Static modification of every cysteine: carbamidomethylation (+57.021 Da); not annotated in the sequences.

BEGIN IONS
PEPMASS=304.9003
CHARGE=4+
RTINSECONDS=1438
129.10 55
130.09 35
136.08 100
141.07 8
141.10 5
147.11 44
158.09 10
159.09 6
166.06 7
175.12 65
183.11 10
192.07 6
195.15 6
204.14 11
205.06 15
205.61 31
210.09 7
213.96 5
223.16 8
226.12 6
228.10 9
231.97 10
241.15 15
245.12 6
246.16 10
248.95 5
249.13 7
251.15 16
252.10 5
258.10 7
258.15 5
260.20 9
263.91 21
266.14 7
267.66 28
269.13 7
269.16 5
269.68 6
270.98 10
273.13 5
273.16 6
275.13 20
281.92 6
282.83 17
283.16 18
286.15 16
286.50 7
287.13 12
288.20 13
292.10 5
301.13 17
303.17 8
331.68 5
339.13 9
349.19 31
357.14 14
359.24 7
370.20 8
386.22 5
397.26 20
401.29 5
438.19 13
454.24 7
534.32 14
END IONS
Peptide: M(ox)GSEVYHHLK - 99%
PTMs: oxidation on M1
Elemental formula: C53H81N15O16S
Calculated monoisotopic mass: 1215.5706 Da
Intensity explained: 45%
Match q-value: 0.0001
Neutral mass: 1215.572 Da
Peaks accounted for: 129.10 -> y1-H2O+, 130.09 -> y1-NH3+, 136.08 -> Y immonium, 141.07 -> b2-CH4SO+, 147.11 -> y1+, 205.06 -> b2+, 228.10 -> b3-CH4SO+, 260.20 -> y2+, 267.66 -> y4++, 292.10 -> b3+, 349.19 -> y5++, 357.14 -> b4-CH4SO+, 397.26 -> y3+, 438.19 -> int YHH, 454.24 -> y7-H2O++, 534.32 -> y4+

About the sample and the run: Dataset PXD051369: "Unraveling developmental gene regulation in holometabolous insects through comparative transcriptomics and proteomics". The sample material stems from Bombyx mori. The sample: material: whole animal; time: pupa, day 3 post-pupation; stage: pupa. Digestion enzyme: trypsin. Run on Orbitrap Exploris 480, fragmented with HCD.